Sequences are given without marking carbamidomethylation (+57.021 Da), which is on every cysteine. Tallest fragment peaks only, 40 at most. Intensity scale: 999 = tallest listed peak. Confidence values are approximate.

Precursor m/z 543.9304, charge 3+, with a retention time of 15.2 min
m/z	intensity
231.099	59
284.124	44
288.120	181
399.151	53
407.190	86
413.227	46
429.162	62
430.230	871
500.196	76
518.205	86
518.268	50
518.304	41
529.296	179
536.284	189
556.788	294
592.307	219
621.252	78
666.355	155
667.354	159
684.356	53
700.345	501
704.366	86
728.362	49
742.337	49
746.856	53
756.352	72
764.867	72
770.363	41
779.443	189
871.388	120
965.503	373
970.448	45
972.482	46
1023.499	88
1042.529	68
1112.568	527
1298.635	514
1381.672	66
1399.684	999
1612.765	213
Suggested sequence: TETDAFGEIHVPADK (very high, 99%)
Modified residues: none; Monoisotopic mass: 1628.7682 Da; Error: +0.7 ppm; Backbone bonds with an ion: 11 of 14; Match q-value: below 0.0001; From protein: Fumarate hydratase, mitochondrial (FUM1, P08417); Location: 30-44; Protein's organism: Saccharomyces cerevisiae; Order taken from the database: G7-E8, P12-D14
Identified fragments: 430.230 (y4), 529.296 (y5), 666.355 (y6), 779.443 (y7), 965.503 (y9), 1112.568 (y10), 556.788 (y10++), 592.307 (y11++), 1298.635 (y12), 1399.684 (y13), 700.345 (y13++), 764.867 (y14++), 231.099 (b2), 518.205 (b5), 742.337 (b14++), 1381.672 (y13-H2O), 756.352 (y14-NH3++), 429.162 (b4-H2O), 500.196 (b5-H2O), 284.124 (internal PAD), 288.120 (internal TDA)

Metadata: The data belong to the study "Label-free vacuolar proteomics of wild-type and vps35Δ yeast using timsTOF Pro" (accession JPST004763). Taxon: Saccharomyces cerevisiae. Sample conditions: strain: BY4741; material: isolated vacuoles; genotype: wild type; time: stationary phase. Cleavage enzyme: trypsin. Note that the instrument was timsTOF Pro.